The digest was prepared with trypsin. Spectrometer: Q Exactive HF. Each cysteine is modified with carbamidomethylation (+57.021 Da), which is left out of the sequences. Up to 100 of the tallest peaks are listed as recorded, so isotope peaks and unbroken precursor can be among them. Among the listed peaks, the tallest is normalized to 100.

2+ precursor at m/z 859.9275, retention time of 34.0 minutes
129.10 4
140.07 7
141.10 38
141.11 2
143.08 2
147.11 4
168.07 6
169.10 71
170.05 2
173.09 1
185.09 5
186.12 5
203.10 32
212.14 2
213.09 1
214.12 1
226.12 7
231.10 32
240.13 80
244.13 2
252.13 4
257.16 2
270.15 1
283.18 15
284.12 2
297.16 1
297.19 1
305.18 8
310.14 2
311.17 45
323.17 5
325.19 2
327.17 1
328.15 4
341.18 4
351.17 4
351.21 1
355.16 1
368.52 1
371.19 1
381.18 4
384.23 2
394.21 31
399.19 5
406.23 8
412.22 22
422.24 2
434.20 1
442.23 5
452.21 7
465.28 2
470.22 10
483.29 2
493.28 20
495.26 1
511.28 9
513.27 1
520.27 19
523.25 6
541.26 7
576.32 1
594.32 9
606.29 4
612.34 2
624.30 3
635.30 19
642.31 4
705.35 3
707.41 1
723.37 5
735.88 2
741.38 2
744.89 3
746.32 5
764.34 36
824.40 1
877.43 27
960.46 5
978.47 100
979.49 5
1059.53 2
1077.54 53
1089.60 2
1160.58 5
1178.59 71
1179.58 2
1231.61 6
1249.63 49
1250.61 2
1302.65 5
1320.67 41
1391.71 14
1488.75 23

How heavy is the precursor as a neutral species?
1717.840 Da, from (m/z − 1.00728) × 2.

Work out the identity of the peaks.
[(129.10, "y1-H2O"), (141.10, "internal PA-CO"), (143.08, "internal AA"), (147.11, "y1"), (169.10, "internal PA"), (173.09, "internal AT"), (203.10, "a2"), (213.09, "b2-H2O"), (214.12, "internal AAA"), (226.12, "internal AAT-H2O"), (231.10, "b2"), (240.13, "internal PAA"), (244.13, "internal AAT"), (305.18, "y3"), (310.14, "b3-H2O"), (311.17, "internal PAAA"), (328.15, "b3"), (371.19, "a4"), (381.18, "b4-H2O"), (399.19, "b4"), (406.23, "y4"), (412.22, "internal PAAAT"), (442.23, "a5"), (452.21, "b5-H2O"), (470.22, "b5"), (511.28, "internal PAAATV"), (513.27, "a6"), (520.27, "y5"), (523.25, "b6-H2O"), (541.26, "b6"), (624.30, "b7-H2O"), (635.30, "y6"), (642.31, "b7"), (723.37, "b8-H2O"), (735.88, "y15-H2O²⁺"), (741.38, "b8"), (744.89, "y15²⁺"), (746.32, "y7-H2O"), (764.34, "y7"), (877.43, "y8"), (960.46, "y9-H2O"), (978.47, "y9"), (1059.53, "y10-H2O"), (1077.54, "y10"), (1160.58, "y11-H2O"), (1178.59, "y11"), (1231.61, "y12-H2O"), (1249.63, "y12"), (1302.65, "y13-H2O"), (1320.67, "y13"), (1391.71, "y14"), (1488.75, "y15")]

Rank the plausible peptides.
TEPAAATVTIEDNTGTK
Estimated confidence: firm